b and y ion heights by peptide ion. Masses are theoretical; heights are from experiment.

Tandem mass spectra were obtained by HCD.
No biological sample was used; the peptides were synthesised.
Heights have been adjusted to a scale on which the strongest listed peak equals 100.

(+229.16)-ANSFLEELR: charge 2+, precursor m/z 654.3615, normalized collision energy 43
> 288.203 100 = y2
> 175.119 93 = y1
> 649.351 53 = b4
> 502.282 43 = b3
> 762.435 28 = b5
> 301.207 26 = b1
> 891.477 26 = b6
> 417.246 21 = y3
> 415.250 20 = b2
> 1020.520 14 = b7
> 893.473 6 = y7
> 1007.516 6 = y8
> 546.288 5 = y4
> 659.372 5 = y5
> 806.441 4 = y6

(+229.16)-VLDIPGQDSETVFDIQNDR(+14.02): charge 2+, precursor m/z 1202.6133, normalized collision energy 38
> 557.350 100 = b3
> 329.239 21 = b1
> 659.347 20 = y5
> 189.135 18 = y1
> 670.434 18 = b4
> 442.323 9 = b2
> 1337.633 4 = y11
> 1734.793 4 = y15
> 418.204 2 = y3
> 546.263 2 = y4
> 774.374 2 = y6
> 921.442 2 = y7
> 1067.593 2 = b8
> 1121.559 2 = y9
> 304.162 1 = y2
> 767.486 1 = b5
> 824.508 1 = b6
> 1020.511 1 = y8

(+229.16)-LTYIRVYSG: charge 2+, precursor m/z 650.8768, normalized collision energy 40
> 607.365 100 = b3
> 343.254 49 = b1
> 438.779 45 = b5++
> 444.302 41 = b2
> 958.499 34 = y8
> 720.449 29 = b4
> 163.071 20 = y2
> 857.452 11 = y7
> 694.388 10 = y6
> 581.304 8 = y5
> 326.135 7 = y3
> 488.313 7 = b6++
> 569.845 4 = b7++
> 613.361 4 = b8++

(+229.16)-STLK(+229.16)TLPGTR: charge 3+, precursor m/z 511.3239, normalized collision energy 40
> 175.119 100 = y1
> 495.323 88 = b5++
> 551.865 72 = b6++
> 430.241 55 = y4
> 444.800 47 = b4++
> 644.373 23 = y6
> 679.426 23 = b9++
> 418.250 22 = b2
> 628.903 21 = b8++
> 317.202 17 = b1
> 608.385 17 = y9++
> 531.334 13 = b3
> 543.325 12 = y5
> 557.861 10 = y8++
> 501.319 9 = y7++
> 276.167 4 = y2
> 600.392 4 = b7++
> 1001.630 4 = y7
> 333.188 3 = y3
> 989.640 3 = b5

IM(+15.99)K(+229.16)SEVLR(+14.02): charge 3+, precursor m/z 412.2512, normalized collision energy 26
> 487.813 100 = y6++
> 561.331 58 = y7++
> 617.362 24 = y5
> 401.287 17 = y3
> 309.696 16 = b3++
> 530.330 11 = y4
> 189.135 10 = y1
> 261.127 8 = b2
> 302.219 5 = y2
> 353.212 4 = b4++
> 417.733 2 = b5++

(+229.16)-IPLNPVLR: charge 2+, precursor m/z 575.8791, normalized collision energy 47
> 343.254 100 = b1
> 175.119 92 = y1
> 808.504 76 = y7
> 667.434 69 = b4
> 484.324 37 = y4
> 553.391 34 = b3
> 288.203 14 = y2
> 598.367 13 = y5
> 440.307 8 = b2
> 711.451 8 = y6
> 387.271 3 = y3
> 764.487 3 = b5
> 242.666 1 = y4++

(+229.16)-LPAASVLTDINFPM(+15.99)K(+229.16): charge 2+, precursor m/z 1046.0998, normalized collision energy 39
> 343.254 100 = b1
> 376.276 35 = y1
> 620.364 30 = y3
> 669.413 25 = b5
> 768.482 22 = b6
> 1097.640 19 = b9
> 511.344 18 = b3
> 582.381 17 = b4
> 881.566 12 = b7
> 755.413 10 = y11++
> 767.432 8 = y4
> 1324.767 8 = b11
> 1210.724 6 = b10
> 440.307 5 = b2
> 982.613 4 = b8
> 994.559 3 = y6
> 1471.836 2 = b12
> 523.311 1 = y2
> 1109.586 1 = y7
> 1323.718 1 = y9

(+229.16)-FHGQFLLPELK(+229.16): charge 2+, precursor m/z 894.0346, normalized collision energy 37
> 715.455 100 = y4
> 376.276 53 = y1
> 959.530 36 = b6
> 377.239 34 = b1
> 489.360 30 = y2
> 846.446 30 = b5
> 514.298 27 = b2
> 699.378 26 = b4
> 1072.614 26 = b7
> 828.539 19 = y5
> 571.319 13 = b3
> 941.623 8 = y6
> 1088.692 8 = y7
> 585.337 6 = b8++
> 423.727 5 = b5++
> 1273.772 5 = y9
> 1298.709 4 = b9
> 1411.794 4 = b10
> 618.402 3 = y3
> 1410.831 3 = y10
> 480.269 2 = b6++

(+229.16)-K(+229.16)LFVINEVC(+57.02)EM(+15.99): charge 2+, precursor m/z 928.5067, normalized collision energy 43
> 587.392 100 = b6++
> 530.370 57 = b5++
> 847.581 50 = b3
> 651.913 40 = b7++
> 700.512 34 = b2
> 946.649 33 = b4
> 166.053 30 = y1
> 1173.776 16 = b6
> 1059.733 10 = b5
> 455.126 9 = y3
> 1302.819 7 = b7
> 295.096 6 = y2

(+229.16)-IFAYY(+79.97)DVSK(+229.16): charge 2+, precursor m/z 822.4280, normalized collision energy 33
> 343.254 100 = b1
> 562.376 68 = y3
> 490.323 62 = b2
> 561.360 52 = b3
> 1083.496 44 = y6
> 1301.602 44 = y8
> 463.308 39 = y2
> 1082.480 38 = b6
> 376.276 34 = y1
> 1154.533 31 = y7
> 724.423 22 = b4
> 920.433 16 = y5
> 677.403 15 = y4
> 1181.548 11 = b7
> 967.453 7 = b5
> 1268.580 5 = b8
> 542.252 4 = y6++

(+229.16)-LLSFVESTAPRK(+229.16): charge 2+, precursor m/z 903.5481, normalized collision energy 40
> 343.254 100 = b1
> 456.338 46 = b2
> 376.276 45 = y1
> 543.370 44 = b3
> 888.546 34 = y6
> 1350.758 30 = y10
> 690.439 29 = b4
> 1463.842 28 = y11
> 1116.657 20 = y8
> 629.430 19 = y3
> 789.507 18 = b5
> 918.550 17 = b6
> 1017.589 17 = y7
> 1263.726 17 = y9
> 1106.630 15 = b8
> 700.467 13 = y4
> 1005.582 9 = b7
> 801.514 8 = y5
> 732.425 6 = y11++
> 1177.667 5 = b9
> 444.777 4 = y6++
> 1274.719 4 = b10
> 715.914 3 = b11++
> 558.832 2 = y8++
> 675.883 2 = y10++